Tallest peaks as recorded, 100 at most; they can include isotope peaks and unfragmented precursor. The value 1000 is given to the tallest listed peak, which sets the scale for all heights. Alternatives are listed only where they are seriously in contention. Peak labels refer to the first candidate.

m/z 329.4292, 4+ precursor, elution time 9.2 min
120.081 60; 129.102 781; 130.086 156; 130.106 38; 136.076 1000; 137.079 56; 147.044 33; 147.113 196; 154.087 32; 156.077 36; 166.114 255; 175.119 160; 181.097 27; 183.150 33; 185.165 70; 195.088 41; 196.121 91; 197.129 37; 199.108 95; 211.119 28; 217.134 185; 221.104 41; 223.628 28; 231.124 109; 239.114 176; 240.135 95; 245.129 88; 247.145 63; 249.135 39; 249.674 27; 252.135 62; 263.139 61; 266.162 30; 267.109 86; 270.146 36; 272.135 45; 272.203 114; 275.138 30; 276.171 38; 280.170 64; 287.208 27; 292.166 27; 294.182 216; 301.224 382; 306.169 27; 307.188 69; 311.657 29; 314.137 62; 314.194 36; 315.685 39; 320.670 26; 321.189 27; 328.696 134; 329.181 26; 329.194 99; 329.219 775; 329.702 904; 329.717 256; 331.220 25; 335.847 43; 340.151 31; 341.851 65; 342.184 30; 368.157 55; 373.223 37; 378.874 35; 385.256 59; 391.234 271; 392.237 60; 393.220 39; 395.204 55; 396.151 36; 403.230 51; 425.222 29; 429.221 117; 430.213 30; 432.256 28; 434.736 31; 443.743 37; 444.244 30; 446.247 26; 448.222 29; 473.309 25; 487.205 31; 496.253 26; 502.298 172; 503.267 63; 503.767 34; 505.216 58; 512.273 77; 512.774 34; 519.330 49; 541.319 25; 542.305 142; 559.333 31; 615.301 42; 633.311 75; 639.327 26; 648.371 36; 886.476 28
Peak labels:
147.113	y1
294.182	y2
391.234	y3
196.121	y3^2
519.330	y4
648.371	y5
393.220	y6^2
886.476	y7
443.743	y7^2
512.273	y8^2
341.851	y8^3
292.166	b2
429.221	b3
129.102	y1-18
130.086	y1-17
276.171	y2-18
373.223	y3-18
502.298	y4-17
315.685	y5-18^2
434.736	y7-18^2
503.267	y8-18^2
275.138	b2-17
368.157	internal-THE
395.204	internal-HEK
496.253	internal-THEK
505.216	internal-HTHE
120.081	immonium F
136.076	immonium Y
130.106	y1-18 13C
137.079	immonium Y 13C
342.184	y8^3 13C
392.237	y3 13C
444.244	y7^2 13C
503.767	y8-18^2 13C
512.774	y8^2 13C
Likeliest peptide: YKHTHEKPFK, 0.99
Error: -0.3 ppm; Measured neutral mass: 1313.688 Da

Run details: The specimen is from Homo sapiens. The sample: clinical group: histologically normal; time: adult; material: natural killer cells; extract: basic reversed-phase peptide fractionation; method: basic reversed-phase fractionation, LTQ Orbitrap Elite; fraction: 21. The peptides come from proteins digested with trypsin. MS2 fragmentation method: HCD.